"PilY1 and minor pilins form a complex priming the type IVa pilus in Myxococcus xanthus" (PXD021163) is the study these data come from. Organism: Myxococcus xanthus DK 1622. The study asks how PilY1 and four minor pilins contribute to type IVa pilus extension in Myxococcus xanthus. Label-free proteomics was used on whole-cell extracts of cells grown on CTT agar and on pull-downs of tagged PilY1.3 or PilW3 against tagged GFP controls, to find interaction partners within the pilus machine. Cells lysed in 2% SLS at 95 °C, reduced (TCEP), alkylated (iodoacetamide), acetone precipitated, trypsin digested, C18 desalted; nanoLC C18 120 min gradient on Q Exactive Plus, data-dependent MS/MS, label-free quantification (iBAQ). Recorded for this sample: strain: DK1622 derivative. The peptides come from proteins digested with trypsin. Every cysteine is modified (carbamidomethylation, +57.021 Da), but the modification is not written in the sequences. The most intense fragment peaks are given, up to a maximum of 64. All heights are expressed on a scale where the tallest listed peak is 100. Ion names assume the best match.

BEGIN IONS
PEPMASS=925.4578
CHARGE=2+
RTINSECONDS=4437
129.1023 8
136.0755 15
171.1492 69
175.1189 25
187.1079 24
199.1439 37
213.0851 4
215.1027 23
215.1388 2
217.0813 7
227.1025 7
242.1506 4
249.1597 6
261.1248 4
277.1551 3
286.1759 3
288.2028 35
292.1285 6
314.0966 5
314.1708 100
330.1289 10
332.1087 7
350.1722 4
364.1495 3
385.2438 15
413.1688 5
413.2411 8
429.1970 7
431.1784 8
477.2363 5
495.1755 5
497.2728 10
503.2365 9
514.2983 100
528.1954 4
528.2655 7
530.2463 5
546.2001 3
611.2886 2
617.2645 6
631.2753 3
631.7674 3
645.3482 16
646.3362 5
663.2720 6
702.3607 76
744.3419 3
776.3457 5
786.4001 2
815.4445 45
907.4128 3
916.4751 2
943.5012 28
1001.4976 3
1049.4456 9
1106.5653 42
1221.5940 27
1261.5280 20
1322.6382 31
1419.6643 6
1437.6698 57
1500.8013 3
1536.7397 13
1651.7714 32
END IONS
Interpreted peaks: y4 at 514.2983, b3 at 314.1708, y6 at 702.3607, a2 at 171.1492, y12 at 1437.6698, y7 at 815.4445, y9 at 1106.5653, b2 at 199.1439, y2 at 288.2028, y14 at 1651.7714, y11 at 1322.6382, y8 at 943.5012, y10 at 1221.5940, y1 at 175.1189, VD-CO internal at 187.1079, VD internal at 215.1027, immonium Y at 136.0755, a4 at 385.2438, y13 at 1536.7397, DVD internal at 330.1289, y4-NH3 at 497.2728, b4 at 413.2411, DVDT internal at 431.1784, b5 at 528.2655, PE internal at 227.1025, DTD internal at 332.1087, VDVD internal at 429.1970, DT internal at 217.0813, y12-H2O at 1419.6643, YQ internal at 292.1285, DTD-H2O internal at 314.0966, DTDY internal at 495.1755, QL internal at 242.1506, b7 at 744.3419, b8 at 907.4128, a3 at 286.1759
Proposed peptide: VVDVDTDYQLGMPELR (near certain)
PTMs: none
Formula: C80H128N20O28S
Theoretical neutral mass: 1848.8928 Da
Error: +4.5 ppm
Explained intensity: 86%
Cleavages seen: 12 of 15
From protein: Efflux transporter, AcrB/AcrD/AcrF family, inner membrane component (MXAN_3903, Q1D5J0)
Measured neutral mass: 1848.901 Da
Order not fixed by the main ion series: G11-M12, P13-E14